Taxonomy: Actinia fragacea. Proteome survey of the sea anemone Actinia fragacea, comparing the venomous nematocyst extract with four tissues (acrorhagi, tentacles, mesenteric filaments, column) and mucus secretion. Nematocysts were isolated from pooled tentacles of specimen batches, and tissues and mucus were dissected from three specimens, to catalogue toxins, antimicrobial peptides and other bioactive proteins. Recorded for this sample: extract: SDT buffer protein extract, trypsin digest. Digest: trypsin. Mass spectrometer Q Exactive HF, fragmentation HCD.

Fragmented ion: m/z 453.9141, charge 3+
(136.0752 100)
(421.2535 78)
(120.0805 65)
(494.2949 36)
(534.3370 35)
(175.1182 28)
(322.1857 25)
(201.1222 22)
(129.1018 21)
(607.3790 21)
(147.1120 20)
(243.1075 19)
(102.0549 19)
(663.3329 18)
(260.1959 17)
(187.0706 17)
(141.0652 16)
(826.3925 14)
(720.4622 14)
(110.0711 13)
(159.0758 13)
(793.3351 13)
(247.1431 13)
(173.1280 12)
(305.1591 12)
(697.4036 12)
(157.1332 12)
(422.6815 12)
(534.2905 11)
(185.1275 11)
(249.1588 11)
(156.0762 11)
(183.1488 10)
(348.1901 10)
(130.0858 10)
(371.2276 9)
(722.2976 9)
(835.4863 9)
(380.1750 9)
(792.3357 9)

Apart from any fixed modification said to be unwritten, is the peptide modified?
No reportable modification.

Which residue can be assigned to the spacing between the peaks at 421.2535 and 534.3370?
Here the gap is 113.0835, a match for leucine or isoleucine (L/I) with its residue mass of 113.0841.

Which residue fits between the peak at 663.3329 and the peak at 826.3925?
Difference 163.0596, in line with tyrosine (Y) (residue mass 163.0633).

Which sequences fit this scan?
KEIYEYIVFR (confident)

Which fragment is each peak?
| m/z | ion |
|---|---|
| 102.0549 | Imm-E |
| 120.0805 | Imm-F |
| 136.0752 | Imm-Y |
| 175.1182 | y1+ |
| 247.1431 | internal VF |
| 305.1591 | y2-NH3+ |
| 322.1857 | y2+ |
| 371.2276 | b3+ |
| 421.2535 | y3+ |
| 534.2905 | b4+ |
| 534.3370 | y4+ |
| 663.3329 | b5+ |
| 697.4036 | y5+ |
| 826.3925 | b6+ |

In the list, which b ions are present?
b3, b4, b5 and b6.

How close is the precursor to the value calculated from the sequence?
Error in ppm: -2.2 (calculated m/z 453.9151).

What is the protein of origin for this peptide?
Protein LSM14 homolog A-like (LOC116304728, A0A6P8ITX6, Actinia tenebrosa), residues 58 to 67.

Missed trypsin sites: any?
Missed after K1; count 1.